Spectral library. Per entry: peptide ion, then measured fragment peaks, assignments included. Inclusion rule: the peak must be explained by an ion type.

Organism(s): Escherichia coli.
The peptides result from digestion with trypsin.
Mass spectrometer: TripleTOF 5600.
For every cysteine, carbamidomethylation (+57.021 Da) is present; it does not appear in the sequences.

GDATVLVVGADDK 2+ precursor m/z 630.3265
262.137 31 y2
444.205 14 b5
505.232 47 y5
604.290 59 y6
638.347 18 b7-H2O
703.360 76 y7
737.419 13 b8-H2O
816.454 100 y8
915.523 88 y9
1016.555 35 y10
Conf.: 99%

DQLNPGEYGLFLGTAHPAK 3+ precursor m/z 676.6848
218.148 15 y2
244.089 100 b2
357.178 23 b3
452.265 27 y4
471.213 18 b4
523.303 15 y5
624.352 39 y6
681.378 45 y7
779.411 59 y15^2+
794.448 45 y8
836.425 27 y16^2+
1111.604 18 y11
Conf.: 99%